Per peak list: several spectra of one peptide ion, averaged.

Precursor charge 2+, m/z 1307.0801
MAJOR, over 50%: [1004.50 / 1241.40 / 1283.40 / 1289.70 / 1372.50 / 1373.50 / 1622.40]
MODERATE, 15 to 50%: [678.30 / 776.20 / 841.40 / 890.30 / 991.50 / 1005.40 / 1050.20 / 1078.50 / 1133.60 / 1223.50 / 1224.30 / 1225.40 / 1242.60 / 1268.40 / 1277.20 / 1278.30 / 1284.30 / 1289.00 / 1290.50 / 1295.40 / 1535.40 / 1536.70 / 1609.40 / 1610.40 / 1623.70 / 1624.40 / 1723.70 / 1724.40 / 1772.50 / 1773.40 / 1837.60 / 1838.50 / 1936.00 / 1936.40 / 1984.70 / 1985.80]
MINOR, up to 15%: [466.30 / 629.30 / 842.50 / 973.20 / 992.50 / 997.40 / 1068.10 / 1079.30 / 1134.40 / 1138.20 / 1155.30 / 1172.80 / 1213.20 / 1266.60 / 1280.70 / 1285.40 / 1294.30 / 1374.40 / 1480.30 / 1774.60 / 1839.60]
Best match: HVNDYFNTSYAPAEYYGSQTASK
Est. probability: 99%
Formula: C117H161N29O40
Theoretical neutral mass: 2612.1456 Da
Intensity explained: 61%
Bonds covered: 11 of 22
Source protein: Probable sulfite reductase [NADPH] flavoprotein component (SPCC584.01c, Q09878)
Taxon: Schizosaccharomyces pombe
Labelled peaks:
1372.50: y13
1241.40: b10
1004.50: y9
1622.40: y15
1373.50: y13 isotope
1535.40: y14
1242.60: b10 isotope
1223.50: b10-H2O
1837.60: y17
1723.70: y16
841.40: y8
1609.40: b14
1838.50: y17 isotope
1984.70: y18
678.30: y7
1773.40: b15 isotope
991.50: b8
1078.50: b9
1610.40: b14 isotope
1772.50: b15
1295.40: b11-NH3
1133.60: y10
1005.40: y9 isotope
1985.80: y18 isotope
890.30: b7
776.20: b6
1480.30: b13
629.30: b5
973.20: b8-H2O
466.30: b4
1294.30: b11-H2O
1134.40: y10 isotope
842.50: y8 isotope
1079.30: b9 isotope
992.50: b8 isotope

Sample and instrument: The sample material stems from Schizosaccharomyces pombe. Precursor fragmentation: CID. Expect fragment mass errors of up to 0.5 m/z.